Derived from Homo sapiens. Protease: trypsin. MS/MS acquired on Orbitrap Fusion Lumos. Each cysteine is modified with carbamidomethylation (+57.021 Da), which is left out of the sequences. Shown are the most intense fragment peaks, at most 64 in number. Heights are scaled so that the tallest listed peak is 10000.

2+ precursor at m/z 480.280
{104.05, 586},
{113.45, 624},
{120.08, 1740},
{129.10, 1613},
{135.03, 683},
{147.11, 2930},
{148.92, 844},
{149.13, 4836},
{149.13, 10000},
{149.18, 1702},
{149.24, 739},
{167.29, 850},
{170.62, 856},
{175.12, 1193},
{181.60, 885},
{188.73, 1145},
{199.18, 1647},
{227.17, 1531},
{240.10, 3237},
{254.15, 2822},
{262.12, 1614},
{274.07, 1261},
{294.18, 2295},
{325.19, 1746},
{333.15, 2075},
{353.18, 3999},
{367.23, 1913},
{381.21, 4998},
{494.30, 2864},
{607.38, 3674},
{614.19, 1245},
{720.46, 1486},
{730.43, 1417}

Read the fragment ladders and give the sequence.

Neutral precursor mass: 958.545 Da, from m/z 480.280 at charge 2+.

Stepping through the y ions from the C-terminus, beginning from water plus a proton (19.018):
y1 147.11: +128.09 = K
y2 294.18: +147.07 = F
y3 381.21: +87.03 = S
y4 494.30: +113.09 = L/I
y5 607.38: +113.08 = L/I
y6 720.46: +113.08 = L/I
Gap between the last y ion and the whole peptide (MH+): 239.09 = a gap (residues unknown)

b series | from N-terminus | start H+ (1.007):
b 240.10: +239.09 = a gap (residues unknown)
b 353.18: +113.08 = L/I

Sequence with mass gaps: {239.09}LLLSFK. L stands for leucine or isoleucine, which have the same mass.

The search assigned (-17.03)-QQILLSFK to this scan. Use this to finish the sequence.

The gap of 239.09 is (-17.03)-QQ, calculated 239.091.
The whole peptide comes to 958.549 Da, against 958.545 measured.

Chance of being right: 99%
Assigned peaks: 381.21 is y3; 353.18 is b3; 607.38 is y5; 240.10 is b2; 147.11 is y1; 494.30 is y4; 294.18 is y2; 325.19 is a3; 120.08 is imm. F; 199.18 is int(IL-28); 129.10 is y1-18; 227.17 is int(IL); 720.46 is y6